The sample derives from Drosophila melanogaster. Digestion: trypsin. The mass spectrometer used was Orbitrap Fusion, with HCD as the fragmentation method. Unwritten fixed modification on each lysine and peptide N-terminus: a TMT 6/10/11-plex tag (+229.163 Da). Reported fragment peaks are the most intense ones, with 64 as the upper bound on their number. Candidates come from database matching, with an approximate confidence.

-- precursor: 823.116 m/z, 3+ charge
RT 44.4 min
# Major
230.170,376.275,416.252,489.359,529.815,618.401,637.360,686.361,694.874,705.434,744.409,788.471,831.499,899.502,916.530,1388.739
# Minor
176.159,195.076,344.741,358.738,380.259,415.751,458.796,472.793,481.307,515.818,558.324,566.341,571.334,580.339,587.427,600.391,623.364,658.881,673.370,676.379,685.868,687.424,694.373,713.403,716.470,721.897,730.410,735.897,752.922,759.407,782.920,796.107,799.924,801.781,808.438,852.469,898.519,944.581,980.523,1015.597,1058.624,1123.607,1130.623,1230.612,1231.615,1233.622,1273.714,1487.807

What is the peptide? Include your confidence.
KEDINTNDVQM[+15.9949]SELK
Certainty: secure, 99%

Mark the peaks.
376.275 is y1 +K | 489.359 is y2 +L | 618.401 is y3 +E | 705.434 is y4 +S | 852.469 is y5 +M[+15.9949] | 980.523 is y6 +Q | 587.427 is b1 +K | 716.470 is b2 +E | 358.738 is b2++ | 831.499 is b3 +D | 416.252 is b3++ | 944.581 is b4 +I | 472.793 is b4++ | 1058.624 is b5 +N | 529.815 is b5++ | 580.339 is b6++ +T | 1273.714 is b7 +N | 637.360 is b7++ | 1388.739 is b8 +D | 694.874 is b8++ | 1487.807 is b9 +V | 744.409 is b9++ | 808.438 is b10++ +Q | 600.391 is y3-H2O | 687.424 is y4-H2O | 788.471 is y5-CH4SO | 916.530 is y6-CH4SO | 1015.597 is y7-CH4SO | 1130.623 is y8-CH4SO | 571.334 is b6-H2O++ | 685.868 is b8-H2O++ | 686.361 is b8-NH3++ | 735.897 is b9-NH3++ | 799.924 is b10-NH3++ | 801.781 is precursor-CH4SO+++ | 230.170 is cleaved tag